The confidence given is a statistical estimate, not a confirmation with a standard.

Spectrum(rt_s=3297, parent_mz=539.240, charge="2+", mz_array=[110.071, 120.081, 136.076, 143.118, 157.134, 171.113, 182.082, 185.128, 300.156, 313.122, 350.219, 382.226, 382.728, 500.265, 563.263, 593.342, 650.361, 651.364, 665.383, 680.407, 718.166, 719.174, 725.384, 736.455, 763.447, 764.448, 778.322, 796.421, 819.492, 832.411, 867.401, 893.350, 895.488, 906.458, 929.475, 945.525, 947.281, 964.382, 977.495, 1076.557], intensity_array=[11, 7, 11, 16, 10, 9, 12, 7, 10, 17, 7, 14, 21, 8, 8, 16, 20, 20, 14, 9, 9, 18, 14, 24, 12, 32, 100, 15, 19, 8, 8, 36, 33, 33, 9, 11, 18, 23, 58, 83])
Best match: IADPDEMRM, probability 0.90
Modifications: none | Elemental formula: C43H72N12O16S2 | Theoretical neutral mass: 1076.4631 Da | Matched intensity: 23% | Bonds covered: 3 of 8 | From protein: Protein fem-1 homolog C (FEM1C, Q96JP0) | Species: Homo sapiens | Measured neutral mass: 1076.465 Da | Order not fixed by the main ion series: P4-M9
Peak assignments: 157.13 = a2, 185.13 = b2, 300.16 = b3, 778.32 = y6, 893.35 = y7, 964.38 = y8

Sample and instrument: The sample is from Homo sapiens. The sample: material: primary tumor tissue (large intestine); clinical group: colorectal adenocarcinoma; extract: HLA class I peptides (W6/32 immunoprecipitation). Peptides analyzed as is, no protease digest. The mass spectrometer used for acquisition was Orbitrap Ascend.